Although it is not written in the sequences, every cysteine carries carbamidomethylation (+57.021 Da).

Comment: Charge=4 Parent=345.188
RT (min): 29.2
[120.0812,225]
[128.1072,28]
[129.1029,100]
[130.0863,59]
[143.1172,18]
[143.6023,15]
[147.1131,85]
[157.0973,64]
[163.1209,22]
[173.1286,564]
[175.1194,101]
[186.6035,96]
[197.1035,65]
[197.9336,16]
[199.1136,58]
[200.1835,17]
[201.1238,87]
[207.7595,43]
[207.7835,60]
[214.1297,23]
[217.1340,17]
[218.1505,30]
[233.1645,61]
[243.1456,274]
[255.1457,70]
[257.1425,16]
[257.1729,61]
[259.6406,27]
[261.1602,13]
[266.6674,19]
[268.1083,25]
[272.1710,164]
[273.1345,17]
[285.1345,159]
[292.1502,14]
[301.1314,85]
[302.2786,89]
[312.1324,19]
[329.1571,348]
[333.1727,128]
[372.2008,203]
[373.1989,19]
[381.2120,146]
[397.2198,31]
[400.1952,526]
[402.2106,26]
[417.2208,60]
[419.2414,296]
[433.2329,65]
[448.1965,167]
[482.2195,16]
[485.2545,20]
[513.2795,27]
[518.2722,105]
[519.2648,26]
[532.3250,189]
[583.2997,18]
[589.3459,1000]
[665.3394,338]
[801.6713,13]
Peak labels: y(1) +K = 147.11, y(2) +A = 218.15, y(3) +Y = 381.21, y(4) +H = 518.27, y(4)++ = 259.64, y(5) +F = 665.34, y(5)++ = 333.17, y(7)++ +SI = 433.23, b(2) +GR = 214.13, b(3) +D = 329.16, b(4) +A = 400.20, b(5) +I = 513.28, b(5)++ = 257.14, y(1)-H2O = 129.10, y(1)-NH3 = 130.09, y(2)-NH3 = 201.12, b(2)-NH3 = 197.10, b(3)-NH3 = 312.13, b(6)-NH3++ = 292.15, a(4) = 372.20, internal FHY = 448.20, internal SIFH = 485.25, imm. F = 120.08
Proposed peptides:
- GRDAISIFHYAK	0.99
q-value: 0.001
Protein: Myelin protein P0 (MPZ, P25189)
Protein positions: 73-84

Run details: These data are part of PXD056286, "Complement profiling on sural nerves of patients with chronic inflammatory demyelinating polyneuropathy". The biological source of the sample is Homo sapiens. Conditions of this sample: material: sural nerve. The enzyme used for digestion was trypsin. Instrument = Q Exactive HF; fragmentation = HCD.